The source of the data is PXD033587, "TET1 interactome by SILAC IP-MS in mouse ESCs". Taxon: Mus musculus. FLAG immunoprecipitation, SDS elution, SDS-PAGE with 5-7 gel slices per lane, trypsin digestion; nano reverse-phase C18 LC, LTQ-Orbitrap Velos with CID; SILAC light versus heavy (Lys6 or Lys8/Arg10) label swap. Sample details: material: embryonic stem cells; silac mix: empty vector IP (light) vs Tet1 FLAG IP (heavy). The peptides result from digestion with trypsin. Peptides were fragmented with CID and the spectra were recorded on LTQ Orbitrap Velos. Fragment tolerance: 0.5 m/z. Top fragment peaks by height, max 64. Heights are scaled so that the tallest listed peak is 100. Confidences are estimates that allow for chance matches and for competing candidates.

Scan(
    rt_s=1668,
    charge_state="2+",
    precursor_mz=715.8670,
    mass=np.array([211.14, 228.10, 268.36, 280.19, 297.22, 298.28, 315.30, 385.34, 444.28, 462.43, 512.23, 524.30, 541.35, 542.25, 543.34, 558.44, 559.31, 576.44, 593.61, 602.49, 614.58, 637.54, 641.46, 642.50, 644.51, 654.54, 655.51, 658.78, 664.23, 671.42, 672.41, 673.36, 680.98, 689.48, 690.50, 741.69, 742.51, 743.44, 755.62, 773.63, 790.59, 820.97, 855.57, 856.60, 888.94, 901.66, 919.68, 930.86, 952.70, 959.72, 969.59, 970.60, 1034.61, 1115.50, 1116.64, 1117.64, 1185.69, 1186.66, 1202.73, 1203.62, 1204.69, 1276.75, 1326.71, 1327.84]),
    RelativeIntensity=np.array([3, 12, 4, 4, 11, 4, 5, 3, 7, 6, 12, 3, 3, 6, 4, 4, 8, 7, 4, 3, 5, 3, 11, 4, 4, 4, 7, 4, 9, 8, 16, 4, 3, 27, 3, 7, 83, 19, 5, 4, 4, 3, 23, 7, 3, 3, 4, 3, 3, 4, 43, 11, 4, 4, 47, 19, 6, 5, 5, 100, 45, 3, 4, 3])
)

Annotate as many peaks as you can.
y10 1203.62, y6 742.51, y9 1116.64, y10 13C 1204.69, y8 969.59, b6 689.48, y7 855.57, y9 13C 1117.64, y6 13C 743.44, b6-NH3 672.41, b2 228.10, y4 512.23, y8 13C 970.60, b3-H2O 297.22, y5 641.46, b5-NH3 559.31, b6-H2O 671.42, y7 13C 856.60, b4-H2O 444.28, b5 576.44, b4 462.43, y10-H2O 1185.69, b3 315.30, b7 790.59, b6-NH3 13C 673.36, b9 1034.61, b8 919.68, y2 268.36, b5-H2O 558.44, y5 13C 642.50, y10++ 602.49, b6 13C 690.50, b11 1276.75, b8-H2O 901.66, b2-NH3 211.14

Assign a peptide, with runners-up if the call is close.
NLSFNITEDELK[+8.0142]
Confidence: almost certain, 99%
Alternatives: none

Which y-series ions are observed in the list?
y2, y4, y5, y6, y7, y8, y9 and y10.

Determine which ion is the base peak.
m/z 1203.62 corresponds to y10, i.e. the last 10 residues (SFNITEDELK), charge 1+.

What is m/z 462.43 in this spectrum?
The ion at m/z 462.43 is b4, corresponding to the first 4 residues (NLSF), charge 1+.

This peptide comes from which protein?
Nucleolin (Ncl, P09405), residues 401 to 412.